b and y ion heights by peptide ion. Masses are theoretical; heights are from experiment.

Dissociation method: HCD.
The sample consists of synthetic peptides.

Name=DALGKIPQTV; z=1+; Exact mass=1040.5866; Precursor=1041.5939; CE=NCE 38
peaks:
187.071[6685] b2
300.155[6235] b3
357.177[5771] b4
444.245[3247] y4
485.272[1969] b5
598.356[10000] b6
742.446[805] y7
END

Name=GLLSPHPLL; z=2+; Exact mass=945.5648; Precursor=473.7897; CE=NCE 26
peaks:
132.102[328] y1
171.113[4429] b2
245.186[142] y2
284.197[1633] b3
288.679[227] y5++
342.239[2544] y3
371.229[811] b4
388.737[889] y7++
408.242[97] b8++
479.298[3376] y4
576.350[5801] y5
605.341[184] b6
663.382[6343] y6
776.466[10000] y7
815.477[278] b8
END

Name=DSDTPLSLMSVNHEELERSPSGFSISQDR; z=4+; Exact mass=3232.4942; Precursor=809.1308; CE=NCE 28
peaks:
175.119[1589] y1
203.066[1812] b2
318.093[1998] b3
419.141[3772] b4
505.237[374] y4
547.267[145] y10++
658.649[215] y17+++
668.834[482] y12++
685.321[233] b18+++
696.663[605] y18+++
705.353[1234] y6
733.355[443] y13++
758.696[1041] y20+++
789.897[630] y14++
802.377[1831] y21+++
854.418[1192] y15++
869.082[5405] y23+++
906.777[1871] y24+++
909.442[194] y8
910.429[453] b25+++
918.940[1466] y16++
939.128[10000] y25+++
972.810[1198] y26+++
987.469[917] y17++
996.474[158] y9
1011.152[453] y27+++
1044.491[1985] y18++
1093.527[361] y10
1094.025[903] y19++
1137.541[2634] y20++
1180.559[155] y11
1203.061[2384] y21++
1259.603[673] y22++
1303.119[1429] y23++
1359.661[263] y24++
END

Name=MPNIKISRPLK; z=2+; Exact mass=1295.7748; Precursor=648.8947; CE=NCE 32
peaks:
147.113[1218] y1
229.101[1454] b2
343.143[3828] b3
357.250[1177] y3
421.285[588] y7++
456.228[2297] b4
477.827[553] y8++
513.351[390] y4
534.848[2512] y9++
575.842[891] b10++
583.374[10000] y10++
584.323[732] b5
600.383[2964] y5
697.407[653] b6
713.467[6553] y6
841.562[7539] y7
940.540[1056] b8
954.646[2371] y8
1068.689[2494] y9
1165.742[1082] y10
END

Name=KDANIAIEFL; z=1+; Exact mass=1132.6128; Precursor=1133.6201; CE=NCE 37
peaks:
244.129[6807] b2
279.170[2294] y2
315.166[9800] b3
429.209[8306] b4
542.293[10000] b5
613.330[9165] b6
726.414[3979] b7
END

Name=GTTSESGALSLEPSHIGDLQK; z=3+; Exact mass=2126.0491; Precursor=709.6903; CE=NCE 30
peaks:
147.113[2039] y1
159.076[1561] b2
275.171[867] y2
388.255[1591] y3
497.769[3516] y9++
560.304[1781] y5
618.833[876] y11++
662.349[3005] y12++
673.388[948] y6
718.891[2935] y13++
754.409[1103] y14++
782.920[3208] y15++
810.447[873] y7
826.436[6733] y16++
890.957[2571] y17++
934.473[3416] y18++
984.997[1488] y19++
994.532[10000] y9
1123.574[2512] y10
1236.658[1228] y11
1323.690[2346] y12
1436.774[872] y13
END

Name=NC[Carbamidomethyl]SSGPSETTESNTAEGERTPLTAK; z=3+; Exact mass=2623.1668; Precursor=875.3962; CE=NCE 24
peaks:
275.081[6689] b2
362.113[1212] b3
449.145[398] b4
486.777[366] y9++
506.166[641] b5
737.878[597] y14++
802.400[418] y15++
852.924[1296] y16++
903.447[2913] y17++
967.969[836] y18++
1011.485[1018] y19++
1060.011[7563] y20++
1088.522[5479] y21++
1132.038[6343] y22++
1175.554[10000] y23++
END

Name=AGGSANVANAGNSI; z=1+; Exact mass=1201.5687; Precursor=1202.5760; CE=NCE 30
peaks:
186.087[1567] b3
273.119[1171] b4
333.177[575] y3
344.156[864] b5
390.198[481] y4
458.199[3264] b6
461.235[981] y5
557.268[10000] b7
575.278[1910] y6
628.305[5991] b8
646.315[2844] y7
742.348[2830] b9
745.384[817] y8
813.385[6133] b10
870.406[864] b11
984.449[680] b12
1071.481[630] b13
END